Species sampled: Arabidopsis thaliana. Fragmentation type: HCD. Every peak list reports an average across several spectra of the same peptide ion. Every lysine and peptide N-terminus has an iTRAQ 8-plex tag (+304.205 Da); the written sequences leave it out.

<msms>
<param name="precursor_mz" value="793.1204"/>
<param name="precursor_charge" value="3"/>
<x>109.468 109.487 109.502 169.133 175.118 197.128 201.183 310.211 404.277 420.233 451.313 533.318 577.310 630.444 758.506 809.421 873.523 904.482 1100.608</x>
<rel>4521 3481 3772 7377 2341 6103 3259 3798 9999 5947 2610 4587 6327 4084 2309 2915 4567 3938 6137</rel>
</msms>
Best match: VILQDFTGVPVLVDLASMR
Match probability: 90%
Modifications: only the fixed ones | Theoretical neutral mass: 2376.3394 Da | Residues the ladder does not order: F6-V9, P10-V11, L12-D14, L15-M18
Peak identities:
mz,ion
404.277,b1
169.133,internal VP-CO
577.310,y5
1100.608,y10
197.128,internal VP
873.523,b5
630.444,b3
904.482,y8
310.211,internal PVL
175.118,y1
758.506,b4